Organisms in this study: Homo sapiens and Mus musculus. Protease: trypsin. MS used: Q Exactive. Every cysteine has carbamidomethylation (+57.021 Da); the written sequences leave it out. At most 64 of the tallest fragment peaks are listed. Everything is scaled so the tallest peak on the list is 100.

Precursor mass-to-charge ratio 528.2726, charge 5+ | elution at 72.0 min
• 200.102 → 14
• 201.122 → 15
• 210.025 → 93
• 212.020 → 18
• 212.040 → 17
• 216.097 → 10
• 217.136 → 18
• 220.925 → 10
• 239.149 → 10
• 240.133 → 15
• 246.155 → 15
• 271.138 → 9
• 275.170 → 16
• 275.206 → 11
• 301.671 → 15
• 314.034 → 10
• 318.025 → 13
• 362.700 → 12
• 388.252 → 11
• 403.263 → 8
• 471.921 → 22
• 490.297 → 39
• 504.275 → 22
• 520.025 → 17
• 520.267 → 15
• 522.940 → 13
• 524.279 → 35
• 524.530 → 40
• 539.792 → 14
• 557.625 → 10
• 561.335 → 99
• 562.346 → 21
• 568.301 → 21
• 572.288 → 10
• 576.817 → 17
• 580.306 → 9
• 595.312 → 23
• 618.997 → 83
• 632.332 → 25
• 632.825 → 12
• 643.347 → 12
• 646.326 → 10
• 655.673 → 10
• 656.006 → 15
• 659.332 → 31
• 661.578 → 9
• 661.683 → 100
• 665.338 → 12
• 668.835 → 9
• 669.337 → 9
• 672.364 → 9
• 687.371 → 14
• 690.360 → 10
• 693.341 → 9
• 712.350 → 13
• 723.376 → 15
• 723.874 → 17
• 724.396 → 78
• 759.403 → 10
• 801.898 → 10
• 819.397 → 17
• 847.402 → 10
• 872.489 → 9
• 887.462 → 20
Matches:
#1 IMKAQAYQTGKDISTNYYASQKK 90%
Formula: C116H185N31O37S | Precursor mass error: -0.1 ppm | Matched intensity: 27% | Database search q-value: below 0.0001 | Residues the ladder does not order: I1-A6, Y7-T9, G10-N16
Fragment assignments: 217.136: a2+ | 271.138: AQA internal | 275.206: y2+ | 362.700: y6++ | 403.263: y3+ | 490.297: y4+ | 561.335: y5+ | 643.347: b6+ | 659.332: b12-H2O++ | 724.396: y6+ | 759.403: b14-H2O++ | 801.898: y14++ | 887.462: y7+